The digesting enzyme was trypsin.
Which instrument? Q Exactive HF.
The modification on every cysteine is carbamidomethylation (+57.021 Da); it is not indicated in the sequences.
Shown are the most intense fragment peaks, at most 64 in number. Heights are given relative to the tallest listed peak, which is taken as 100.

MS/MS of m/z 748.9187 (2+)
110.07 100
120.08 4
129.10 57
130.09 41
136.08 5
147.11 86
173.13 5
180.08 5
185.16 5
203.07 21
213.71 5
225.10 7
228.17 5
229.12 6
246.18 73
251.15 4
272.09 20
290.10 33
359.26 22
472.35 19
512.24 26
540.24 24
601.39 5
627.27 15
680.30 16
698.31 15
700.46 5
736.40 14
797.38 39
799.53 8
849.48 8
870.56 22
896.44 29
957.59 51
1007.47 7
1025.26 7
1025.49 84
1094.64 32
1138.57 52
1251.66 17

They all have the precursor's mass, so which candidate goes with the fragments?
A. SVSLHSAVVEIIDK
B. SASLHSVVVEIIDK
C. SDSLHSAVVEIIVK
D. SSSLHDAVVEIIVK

The answer is C, SDSLHSAVVEIIVK. Matching b and y ions: 1 for A, 1 for B, 20 for C and 16 for D.

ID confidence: secure, 99%
Peaks accounted for: 110.07 imm H, 129.10 y1-H2O, 130.09 y1-NH3, 147.11 y1, 203.07 b2, 225.10 internal HS, 228.17 y2-H2O, 229.12 internal VE, 246.18 y2, 251.15 internal LH, 272.09 b3-H2O, 290.10 b3, 359.26 y3, 472.35 y4, 512.24 a5, 540.24 b5, 601.39 y5, 627.27 b6, 680.30 b7-H2O, 698.31 b7, 700.46 y6, 797.38 b8, 799.53 y7, 870.56 y8, 896.44 b9, 957.59 y9, 1007.47 b10-H2O, 1025.49 b10, 1094.64 y10, 1138.57 b11, 1251.66 b12